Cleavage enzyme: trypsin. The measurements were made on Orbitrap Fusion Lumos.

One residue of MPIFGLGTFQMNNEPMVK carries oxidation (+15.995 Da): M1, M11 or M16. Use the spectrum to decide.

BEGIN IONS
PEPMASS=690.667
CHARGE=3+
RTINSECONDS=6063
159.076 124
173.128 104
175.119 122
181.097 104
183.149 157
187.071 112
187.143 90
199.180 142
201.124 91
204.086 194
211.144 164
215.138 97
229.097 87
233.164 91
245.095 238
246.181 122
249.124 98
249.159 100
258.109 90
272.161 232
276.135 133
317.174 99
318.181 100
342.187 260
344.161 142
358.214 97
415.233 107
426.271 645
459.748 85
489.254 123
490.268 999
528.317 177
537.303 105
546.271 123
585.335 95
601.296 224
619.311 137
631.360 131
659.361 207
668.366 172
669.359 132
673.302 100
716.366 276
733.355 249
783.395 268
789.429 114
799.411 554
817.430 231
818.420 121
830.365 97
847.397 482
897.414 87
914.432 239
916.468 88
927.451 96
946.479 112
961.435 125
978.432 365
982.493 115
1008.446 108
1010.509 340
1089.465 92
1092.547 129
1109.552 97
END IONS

M16, not M11, is consistent with y4 at 490.268, y6 at 733.355 and y7 at 847.397. The evidence from y4 at 490.268, y7 at 847.397 and y8 at 978.432 fits M16 and not M1. Modified at M16: MPIFGLGTFQMNNEPM(+15.99)VK.

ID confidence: firm
Ions assigned:
490.268: y4
426.271: y4-CH4SO
799.411: b8-H2O
847.397: y7
978.432: y8
716.366: b7
783.395: y7-CH4SO
342.187: b3
733.355: y6
245.095: internal PM(+15.99)
272.161: internal LGT
817.430: b8
601.296: y5-H2O
659.361: b6
528.317: internal PIFGL
211.144: internal PI
183.149: internal PI-CO
344.161: internal PM(+15.99)V
619.311: y5
276.135: internal FQ
669.359: y6-CH4SO
631.360: a6
1092.547: b10
159.076: internal GT
489.254: b4
546.271: b5
246.181: y2
789.429: a8
946.479: b9-H2O
415.233: internal PIFG
318.181: internal IFG
249.124: internal TF
358.214: internal PIF
830.365: y7-NH3
585.335: internal PIFGLG
1089.465: y9-NH3
229.097: b2